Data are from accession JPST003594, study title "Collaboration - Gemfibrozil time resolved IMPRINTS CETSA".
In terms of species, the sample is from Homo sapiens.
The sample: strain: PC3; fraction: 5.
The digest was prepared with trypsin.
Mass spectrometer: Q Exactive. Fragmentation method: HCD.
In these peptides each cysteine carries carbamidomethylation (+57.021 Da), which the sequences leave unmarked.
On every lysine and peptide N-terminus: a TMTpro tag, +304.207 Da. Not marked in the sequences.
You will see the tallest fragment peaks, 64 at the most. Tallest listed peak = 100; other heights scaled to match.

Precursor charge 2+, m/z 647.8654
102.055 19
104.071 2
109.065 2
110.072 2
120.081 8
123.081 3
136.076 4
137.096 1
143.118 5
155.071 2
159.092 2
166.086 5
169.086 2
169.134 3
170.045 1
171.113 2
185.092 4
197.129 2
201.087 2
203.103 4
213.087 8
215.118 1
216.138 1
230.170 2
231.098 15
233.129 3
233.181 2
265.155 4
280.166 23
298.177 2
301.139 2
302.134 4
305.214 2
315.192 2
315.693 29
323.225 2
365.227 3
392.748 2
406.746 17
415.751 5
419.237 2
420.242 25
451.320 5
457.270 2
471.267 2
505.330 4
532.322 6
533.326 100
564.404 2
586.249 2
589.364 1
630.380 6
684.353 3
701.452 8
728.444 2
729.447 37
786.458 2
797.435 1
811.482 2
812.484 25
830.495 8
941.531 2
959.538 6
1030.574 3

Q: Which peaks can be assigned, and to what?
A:
| m/z | ion |
|---|---|
| 102.055 | Imm-E |
| 120.081 | Imm-F |
| 143.118 | internal AV-28 |
| 166.086 | y(1) |
| 169.134 | internal PV-28 |
| 171.113 | internal AV |
| 197.129 | internal PV |
| 201.087 | internal EA |
| 203.103 | internal TE-28 |
| 213.087 | internal TE-18 |
| 231.098 | internal TE |
| 265.155 | y(2) |
| 280.166 | internal PVT-18 |
| 298.177 | internal PVT |
| 302.134 | internal TEA |
| 305.214 | tag ion |
| 420.242 | b(1) |
| 505.330 | a(2) |
| 533.326 | b(2) |
| 630.380 | b(3) |
| 701.452 | a(4) |
| 729.447 | b(4) |
| 812.484 | b(5)-18 |
| 830.495 | b(5) |
| 941.531 | b(6)-18 |
| 959.538 | b(6) |
| 1030.574 | b(7) |

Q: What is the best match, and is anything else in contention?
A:
#1 DLPVTEAVF, probability 99%